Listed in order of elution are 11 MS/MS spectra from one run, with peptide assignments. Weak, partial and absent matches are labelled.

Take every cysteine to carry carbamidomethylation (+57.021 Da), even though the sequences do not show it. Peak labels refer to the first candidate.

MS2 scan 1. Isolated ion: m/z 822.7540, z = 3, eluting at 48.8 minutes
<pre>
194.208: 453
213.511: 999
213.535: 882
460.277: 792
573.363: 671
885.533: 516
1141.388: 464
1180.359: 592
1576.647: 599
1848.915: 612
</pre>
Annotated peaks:
- y4+, 460.277
- y5+, 573.363
- y8+, 885.533
Proposed peptide: AEHSAGKPTAGTTDAGEAAK(ac)ILAEK
ID confidence: 0.55
Other contenders: none found

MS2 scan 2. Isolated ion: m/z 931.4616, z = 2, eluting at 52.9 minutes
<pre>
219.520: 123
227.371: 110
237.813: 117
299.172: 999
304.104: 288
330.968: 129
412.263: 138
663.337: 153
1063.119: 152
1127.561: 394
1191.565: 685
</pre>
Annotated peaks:
- y6+, 663.337
- y11+, 1191.565
- b3+, 299.172
- b4+, 412.263
Proposed peptide: AGK(ac)LCVPAM(ox)NVNDSVTK
ID confidence: 0.90
Other contenders: none found

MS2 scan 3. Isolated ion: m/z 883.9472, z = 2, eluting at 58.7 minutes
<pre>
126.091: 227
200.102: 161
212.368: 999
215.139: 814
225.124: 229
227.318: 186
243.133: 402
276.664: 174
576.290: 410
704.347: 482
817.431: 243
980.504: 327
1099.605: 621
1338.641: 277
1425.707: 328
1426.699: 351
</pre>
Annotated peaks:
- y4+, 576.290
- y5+, 704.347
- y6+, 817.431
- y7+, 980.504
- y10+, 1338.641
- y11+, 1425.707
- b2+, 243.133
- b2-H2O+, 225.124
- a2+, 215.139
- K(ac)-NH3 immonium, 126.091
- y11+ 13C, 1426.699
Proposed peptide: EIVSGMK(ac)YIQHTYR
ID confidence: 0.99
Other contenders: none found

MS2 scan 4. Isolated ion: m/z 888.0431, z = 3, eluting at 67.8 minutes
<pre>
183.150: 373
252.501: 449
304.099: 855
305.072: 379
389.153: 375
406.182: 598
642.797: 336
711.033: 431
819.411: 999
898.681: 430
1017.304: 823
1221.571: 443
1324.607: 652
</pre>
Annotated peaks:
- y3+, 406.182
- y7+, 819.411
- y10+, 1221.571
- b9+, 1017.304
- y3-NH3+, 389.153
Proposed peptide: HTGCCGDNDPIDVCEIGSK(ac)VCAR
ID confidence: 0.60
Other contenders: none found

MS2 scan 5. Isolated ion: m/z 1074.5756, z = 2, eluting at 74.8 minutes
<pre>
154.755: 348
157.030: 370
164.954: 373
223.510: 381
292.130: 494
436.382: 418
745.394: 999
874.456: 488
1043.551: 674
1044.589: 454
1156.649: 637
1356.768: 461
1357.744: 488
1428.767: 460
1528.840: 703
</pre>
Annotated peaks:
- y7+, 745.394
- y9+, 1043.551
- y10+, 1156.649
- y12+, 1356.768
- y14+, 1528.840
- int. YQ, 292.130
Proposed peptide: GTYQGLTATVLK(ac)QGSNQAIR
ID confidence: 0.90
Other contenders: none found

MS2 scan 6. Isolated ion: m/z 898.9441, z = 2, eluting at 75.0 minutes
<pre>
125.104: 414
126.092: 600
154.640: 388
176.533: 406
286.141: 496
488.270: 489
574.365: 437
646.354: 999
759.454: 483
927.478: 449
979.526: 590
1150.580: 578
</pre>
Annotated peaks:
- y6+, 646.354
- y9+, 979.526
- y11+, 1150.580
- K(ac)-NH3 immonium, 126.092
Proposed peptide: VFDK(ac)DGNGYISAAELR
ID confidence: 0.60
Other contenders: none found

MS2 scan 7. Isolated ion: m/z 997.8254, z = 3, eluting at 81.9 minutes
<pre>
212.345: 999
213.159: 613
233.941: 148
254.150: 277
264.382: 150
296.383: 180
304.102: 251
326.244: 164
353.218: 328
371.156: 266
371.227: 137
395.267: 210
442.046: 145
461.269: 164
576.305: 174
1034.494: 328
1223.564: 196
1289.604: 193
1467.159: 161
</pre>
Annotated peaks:
- y4+, 461.269
- y5+, 576.305
- y10+, 1289.604
- b2+, 213.159
- b3+, 326.244
- b4-H2O+, 395.267
- int. PSAD, 371.156
Proposed peptide: VIISAPSADAPMFVM(ox)GVNHEK(ac)YDNSLK
ID confidence: 0.35
Other contenders: VIISAPSADAPM(ox)FVMGVNHEK(ac)YDNSLK - 0.25
The peaks do not settle the modification site.

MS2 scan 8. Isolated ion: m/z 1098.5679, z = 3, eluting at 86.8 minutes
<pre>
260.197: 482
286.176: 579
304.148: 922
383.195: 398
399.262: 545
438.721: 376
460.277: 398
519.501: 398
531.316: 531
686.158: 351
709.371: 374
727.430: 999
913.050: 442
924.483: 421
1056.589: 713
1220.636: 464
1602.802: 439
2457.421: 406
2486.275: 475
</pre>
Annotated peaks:
- y2+, 260.197
- y4+, 460.277
- y5+, 531.316
- y7+, 727.430
- y10+, 1056.589
- b3+, 286.176
- b4+, 399.262
- b9+, 924.483
- int. PDK(ac), 383.195
Proposed peptide: SVVLMSHLGRPDGVPM(ox)PDK(ac)YSLEPVAAELK
ID confidence: 0.70
Other contenders: SVVLM(ox)SHLGRPDGVPMPDK(ac)YSLEPVAAELK - 0.20
The peaks do not settle the modification site.

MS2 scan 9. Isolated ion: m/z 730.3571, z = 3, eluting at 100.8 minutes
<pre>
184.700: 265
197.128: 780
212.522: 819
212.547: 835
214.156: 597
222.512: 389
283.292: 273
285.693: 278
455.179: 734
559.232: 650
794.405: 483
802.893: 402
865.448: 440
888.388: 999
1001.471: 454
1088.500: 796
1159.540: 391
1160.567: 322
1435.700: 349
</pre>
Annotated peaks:
- y4+, 559.232
- y7+, 888.388
- y8+, 1001.471
- y9+, 1088.500
- y10+, 1159.540
- y14++, 802.893
- b4-NH3+, 455.179
- b7-H2O+, 794.405
- b8-H2O+, 865.448
- a2+, 214.156
Proposed peptide: QLDDLK(ac)GAFASLSELHCDK
ID confidence: 0.90
Other contenders: none found

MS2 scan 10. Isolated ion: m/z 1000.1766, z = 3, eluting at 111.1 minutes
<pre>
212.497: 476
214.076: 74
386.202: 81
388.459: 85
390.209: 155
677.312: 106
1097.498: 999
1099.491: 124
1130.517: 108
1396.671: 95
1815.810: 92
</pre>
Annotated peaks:
- y3+, 390.209
- y9+, 1097.498
- y12+, 1396.671
- b6+, 677.312
- int. VTNA, 386.202
Proposed peptide: EIAEAYLGK(ac)TVTNAVVTVPAYFNDSQR
ID confidence: 0.60
Other contenders: none found

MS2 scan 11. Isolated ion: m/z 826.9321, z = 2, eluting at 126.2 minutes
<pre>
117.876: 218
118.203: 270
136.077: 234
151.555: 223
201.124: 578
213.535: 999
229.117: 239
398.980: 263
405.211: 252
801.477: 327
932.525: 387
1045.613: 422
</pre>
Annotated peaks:
- y3+, 405.211
- y6+, 801.477
- y7+, 932.525
- y8+, 1045.613
- b2+, 229.117
- a2+, 201.124
- Y immonium, 136.077
Proposed peptide: DLTDYLMK(ac)ILTER
ID confidence: 0.90
Other contenders: none found

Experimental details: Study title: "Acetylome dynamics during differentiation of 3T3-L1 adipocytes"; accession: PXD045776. organism=Mus musculus. Recorded for this sample: strain: 3T3-L1; material: differentiating adipocyte cells; extract: acetyl-lysine peptide immunoaffinity enrichment. Protease: trypsin. Mass spectrometer: Q Exactive HF.